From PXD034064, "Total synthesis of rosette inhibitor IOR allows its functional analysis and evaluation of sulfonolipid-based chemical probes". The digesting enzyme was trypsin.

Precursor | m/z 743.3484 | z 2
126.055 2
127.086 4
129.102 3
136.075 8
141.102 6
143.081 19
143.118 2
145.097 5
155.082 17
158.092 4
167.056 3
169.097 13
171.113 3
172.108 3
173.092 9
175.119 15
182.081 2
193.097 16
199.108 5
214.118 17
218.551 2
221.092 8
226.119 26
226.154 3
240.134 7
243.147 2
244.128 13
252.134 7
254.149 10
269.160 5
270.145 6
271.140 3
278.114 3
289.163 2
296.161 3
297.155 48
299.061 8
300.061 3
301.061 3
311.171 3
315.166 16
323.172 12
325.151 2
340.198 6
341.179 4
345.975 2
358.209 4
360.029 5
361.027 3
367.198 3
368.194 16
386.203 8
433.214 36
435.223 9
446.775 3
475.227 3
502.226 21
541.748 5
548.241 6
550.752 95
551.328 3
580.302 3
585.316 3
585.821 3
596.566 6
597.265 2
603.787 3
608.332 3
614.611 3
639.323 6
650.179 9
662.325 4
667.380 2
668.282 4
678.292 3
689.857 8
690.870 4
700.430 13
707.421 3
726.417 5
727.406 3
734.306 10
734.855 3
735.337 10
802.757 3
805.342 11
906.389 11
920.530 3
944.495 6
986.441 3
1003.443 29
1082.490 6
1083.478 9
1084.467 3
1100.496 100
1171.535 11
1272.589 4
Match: AAATAPPTAGEDGSGGR
Est. probability: 99%
Molecular formula: C59H96N20O25 | Monoisotopic mass: 1484.6855 Da | Matched intensity: 70% | Bonds covered: 12 of 16 | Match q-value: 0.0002 | Protein: K Homology domain-containing protein (PTSG_10484, F2UPT1) | Position in protein: 98-114 | Protein's organism: Salpingoeca rosetta | Residues whose order the peaks leave open: G10-E11, G13-S14
Peaks accounted for: 141.102 internal AP-CO | 143.081 b_2 | 145.097 internal AT-CO | 155.082 internal AT-H2O | 158.092 y_1-NH3 | 169.097 internal AP | 171.113 internal PT-CO | 173.092 internal AT | 175.119 y_1 | 199.108 internal PT | 214.118 b_3 | 226.119 internal AAT-H2O | 244.128 internal AAT | 252.134 internal TAP-H2O | 270.145 internal TAP | 289.163 y_3 | 296.161 internal PPT | 297.155 b_4-H2O | 315.166 b_4 | 341.179 internal ATAP | 358.209 a_5 | 367.198 internal TAPP | 368.194 b_5-H2O | 386.203 b_5 | 433.214 y_5 | 502.226 y_11++ | 541.748 y_12-H2O++ | 548.241 y_6 | 550.752 y_12++ | 734.306 y_8 | 805.342 y_9 | 906.389 y_10 | 1003.443 y_11 | 1082.490 y_12-H2O | 1083.478 y_12-NH3 | 1100.496 y_12 | 1171.535 y_13 | 1272.589 y_14